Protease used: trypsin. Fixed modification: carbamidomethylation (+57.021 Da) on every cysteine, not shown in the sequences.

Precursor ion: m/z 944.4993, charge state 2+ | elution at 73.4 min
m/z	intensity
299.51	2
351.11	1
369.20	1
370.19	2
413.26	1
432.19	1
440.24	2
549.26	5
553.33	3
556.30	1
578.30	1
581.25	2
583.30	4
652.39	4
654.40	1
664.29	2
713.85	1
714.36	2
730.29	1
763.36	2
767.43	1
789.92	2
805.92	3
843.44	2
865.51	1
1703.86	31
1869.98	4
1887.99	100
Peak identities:
y5: 549.26
y6: 664.29
y7: 763.36
y16: 1703.86
b5: 440.24
b6: 553.33
b7: 652.39
b8: 767.43
b16²⁺: 805.92
y4-H2O: 432.19
y16-H2O²⁺: 843.44
p: 1887.99
Candidate peptides:
- ALPSALVDKVMVDVGDMK [very strong, 99%]
Mods: none | Calculated monoisotopic mass: 1886.9846 Da | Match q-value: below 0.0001 | Precursor neutral mass: 1886.984 Da | Residues whose order the peaks leave open: A1-L2, P3-A5, K9-M11, V14-D16, M17-K18